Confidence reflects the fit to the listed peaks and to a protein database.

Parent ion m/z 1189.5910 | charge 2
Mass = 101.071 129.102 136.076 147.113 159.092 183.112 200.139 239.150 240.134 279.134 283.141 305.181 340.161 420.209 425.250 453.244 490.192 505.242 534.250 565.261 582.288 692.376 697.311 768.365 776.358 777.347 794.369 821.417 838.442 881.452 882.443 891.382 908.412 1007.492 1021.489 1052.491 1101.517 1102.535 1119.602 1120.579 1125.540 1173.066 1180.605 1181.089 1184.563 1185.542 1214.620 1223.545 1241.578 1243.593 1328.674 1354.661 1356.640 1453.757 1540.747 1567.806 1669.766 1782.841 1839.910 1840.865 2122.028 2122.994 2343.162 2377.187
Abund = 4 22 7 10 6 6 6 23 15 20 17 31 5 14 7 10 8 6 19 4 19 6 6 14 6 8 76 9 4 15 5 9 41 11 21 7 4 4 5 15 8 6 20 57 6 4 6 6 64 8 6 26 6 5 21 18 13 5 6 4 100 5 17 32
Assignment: QKPGQGLEWIGYINPYNDGTK - confident
Elemental formula: C108H160N28O33
Bonds covered: 16 of 20
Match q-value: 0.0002
Observed mass: 2377.167 Da
Order not shown by the fragments: Q1-K2, P3-Q5, G19-T20
Assigned peaks: 101.071 (a1+) | 129.102 (y1-H2O+) | 136.076 (immonium Y) | 147.113 (y1+) | 159.092 (immonium W) | 239.150 (b2-H2O+) | 240.134 (b2-NH3+) | 283.141 (int(PGQ)) | 305.181 (y3+) | 340.161 (int(PGQG)) | 420.209 (y4+) | 453.244 (int(PGQGL)) | 490.192 (int(PYND)) | 534.250 (y5+) | 582.288 (int(PGQGLE)) | 692.376 (b7-NH3+) | 697.311 (y6+) | 776.358 (y7-H2O+) | 777.347 (y7-NH3+) | 794.369 (y7+) | 821.417 (b8-NH3+) | 838.442 (b8+) | 891.382 (y8-NH3+) | 908.412 (y8+) | 1007.492 (b9-NH3+) | 1021.489 (y9+) | 1119.602 (b10-H2O+) | 1120.579 (b10-NH3+) | 1180.605 (precursor-H2O++) | 1181.089 (precursor-NH3++) | 1184.563 (y10+) | 1241.578 (y11+) | 1354.661 (y12+) | 1453.757 (b13-NH3+) | 1540.747 (y13+) | 1567.806 (b14-NH3+) | 1669.766 (y14+) | 1782.841 (y15+) | 1839.910 (y16+) | 2122.028 (y19+)

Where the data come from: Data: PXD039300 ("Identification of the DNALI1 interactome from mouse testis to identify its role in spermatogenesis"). Sample origin: Mus musculus. Anti-DNALI1 immunoprecipitation from mouse testis was analysed by LC-MS/MS to identify DNALI1-interacting proteins during spermatogenesis. Testis from Dnali1 knockout mice served as the negative control for the wild-type pull-down. Testis lysate immunoprecipitated with anti-DNALI1 antibody and protein A/G beads; eluates acetone-precipitated, trypsin-digested; nanoLC on C18 PepMap 25 cm column, 53 min gradient, Orbitrap Fusion, HCD data-dependent acquisition. Sample conditions: material: testis; genotype: wild type; treatment: anti-DNALI1 immunoprecipitation; extract: anti-DNALI1 immunoprecipitate; method: Orbitrap Fusion HCD DDA. Digest: trypsin. Multiply charged fragments may be listed at their singly charged m/z, since the data were charge-deconvoluted.